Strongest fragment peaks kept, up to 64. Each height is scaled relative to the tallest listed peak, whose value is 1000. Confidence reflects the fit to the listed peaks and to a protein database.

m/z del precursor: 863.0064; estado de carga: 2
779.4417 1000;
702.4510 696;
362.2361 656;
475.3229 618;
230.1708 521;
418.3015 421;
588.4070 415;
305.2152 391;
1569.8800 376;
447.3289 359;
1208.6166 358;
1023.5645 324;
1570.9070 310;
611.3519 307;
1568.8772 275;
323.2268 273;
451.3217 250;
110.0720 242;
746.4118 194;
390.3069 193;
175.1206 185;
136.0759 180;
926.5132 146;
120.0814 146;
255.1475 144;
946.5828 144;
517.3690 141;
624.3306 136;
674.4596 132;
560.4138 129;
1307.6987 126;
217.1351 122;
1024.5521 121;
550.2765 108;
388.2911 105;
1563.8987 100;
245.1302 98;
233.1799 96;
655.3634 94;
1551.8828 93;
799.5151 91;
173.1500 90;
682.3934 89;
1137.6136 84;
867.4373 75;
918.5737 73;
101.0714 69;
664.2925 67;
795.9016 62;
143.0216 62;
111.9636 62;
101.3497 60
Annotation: 451.3217 = y1+ +K[TMTpro], 611.3519 = y2+ +C[Carbamidomethyl], 682.3934 = y3+ +A, 779.4417 = y4+ +P, 926.5132 = y5+ +F, 1023.5645 = y6+ +P, 1137.6136 = y7+ +N, 362.2361 = b1+ +[TMTpro]-G, 475.3229 = b2+ +I, 588.4070 = b3+ +I, 702.4510 = b4+ +N, 799.5151 = b5+ +P, 946.5828 = b6+ +F, 447.3289 = a2+, 560.4138 = a3+, 674.4596 = a4+, 918.5737 = a6+, 217.1351 = internal-PF-CO, 245.1302 = internal-PF, 120.0814 = imm F, 305.2152 = intact tag
Best hit: [TMTpro]-GIINPFPAC[Carbamidomethyl]K[TMTpro]
Conf.: 99%
PTMs: a TMTpro tag on the N-terminus, carbamidomethylation on C9 and a TMTpro tag on K10 | Formula: C67[13C]14H131N15[15N]4O19S | Calculated mass: 1723.9940 Da | Precursor error: +2.4 ppm | Backbone bonds with an ion: 9 of 9 | Protein's organism: Mus musculus | Residues whose order the peaks leave open: none

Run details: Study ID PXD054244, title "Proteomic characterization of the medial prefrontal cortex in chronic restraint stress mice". The specimen is from Mus musculus. Experimental condition: material: medial prefrontal cortex. The protease used was trypsin. The mass spectrometer used for acquisition was Orbitrap Fusion Lumos.